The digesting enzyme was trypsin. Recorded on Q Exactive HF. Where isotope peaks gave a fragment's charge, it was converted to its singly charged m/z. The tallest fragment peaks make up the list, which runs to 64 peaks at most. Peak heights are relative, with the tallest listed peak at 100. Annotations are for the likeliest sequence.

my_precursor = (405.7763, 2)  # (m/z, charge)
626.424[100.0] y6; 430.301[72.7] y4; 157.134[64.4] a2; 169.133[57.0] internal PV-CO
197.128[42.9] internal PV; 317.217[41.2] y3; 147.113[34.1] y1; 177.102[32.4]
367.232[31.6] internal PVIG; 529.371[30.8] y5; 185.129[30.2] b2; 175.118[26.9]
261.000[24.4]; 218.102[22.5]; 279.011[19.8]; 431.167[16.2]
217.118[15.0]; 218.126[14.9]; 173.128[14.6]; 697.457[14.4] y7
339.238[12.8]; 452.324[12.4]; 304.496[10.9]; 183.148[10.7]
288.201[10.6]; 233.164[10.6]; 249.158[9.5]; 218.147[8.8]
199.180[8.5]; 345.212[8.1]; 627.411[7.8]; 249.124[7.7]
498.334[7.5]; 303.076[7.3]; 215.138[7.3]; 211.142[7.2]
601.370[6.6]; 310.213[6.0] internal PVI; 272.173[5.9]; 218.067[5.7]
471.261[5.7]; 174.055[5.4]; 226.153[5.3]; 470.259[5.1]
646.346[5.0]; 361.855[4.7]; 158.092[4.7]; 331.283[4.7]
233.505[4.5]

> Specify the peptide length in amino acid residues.
Number of residues: 8.

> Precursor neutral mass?
M = (m/z − 1.00728) × 2 = 809.538 Da.

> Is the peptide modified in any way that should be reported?
No reportable modification.

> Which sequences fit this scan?
* IAPVIGLK [highly likely, 90%]

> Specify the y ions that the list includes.
y1, y3, y4, y5, y6 and y7.

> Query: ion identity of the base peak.
The peak at m/z 626.424 is the ion y6, which here means the last 6 residues (PVIGLK), charge 1+.

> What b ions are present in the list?
b2.

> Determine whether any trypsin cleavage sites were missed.
Zero.